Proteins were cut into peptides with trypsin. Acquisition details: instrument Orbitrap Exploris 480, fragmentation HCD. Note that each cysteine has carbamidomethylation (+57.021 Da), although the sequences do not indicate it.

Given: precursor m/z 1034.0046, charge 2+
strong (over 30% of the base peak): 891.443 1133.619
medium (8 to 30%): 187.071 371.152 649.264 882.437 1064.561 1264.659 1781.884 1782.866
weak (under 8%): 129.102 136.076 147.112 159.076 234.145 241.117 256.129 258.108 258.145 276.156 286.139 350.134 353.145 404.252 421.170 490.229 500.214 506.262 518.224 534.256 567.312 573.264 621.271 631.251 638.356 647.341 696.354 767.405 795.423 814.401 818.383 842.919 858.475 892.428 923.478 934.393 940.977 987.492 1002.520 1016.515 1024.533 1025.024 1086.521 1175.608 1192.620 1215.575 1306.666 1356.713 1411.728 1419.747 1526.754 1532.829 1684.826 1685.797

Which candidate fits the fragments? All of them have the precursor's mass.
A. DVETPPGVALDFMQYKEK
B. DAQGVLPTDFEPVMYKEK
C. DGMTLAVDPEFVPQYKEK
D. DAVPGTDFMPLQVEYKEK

D
Looking at matched b and y ions, we get 4 for A, 6 for B, 6 for C and 20 for D.

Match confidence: very high
Assigned peaks:
129.102  y1-H2O
136.076  Y immonium
147.112  y1
159.076  a2
187.071  b2
256.129  internal-PGT
258.145  a3
276.156  y2
286.139  b3
404.252  y3
518.224  internal-PGTDF
567.312  y4
649.264  internal-PGTDFM
696.354  y5
795.423  y6
814.401  y13++
842.919  y14++
882.437  y15-H2O++
891.443  y15++
923.478  y7
934.393  b9
940.977  y16++
1133.619  y9
1264.659  y10
1411.728  y11
1526.754  y12
1684.826  y14
1781.884  y15
Another precursor seems to contribute: YDAAIILNQPSLEKFESK, 2+, precursor 1033.55. Ions: y2 234.145, b3 350.134, b4 421.170, b5 534.256, b6 647.341, b9 1002.520, y9 1064.561, y10 1192.620, y11 1306.666, y12 1419.747, y13 1532.829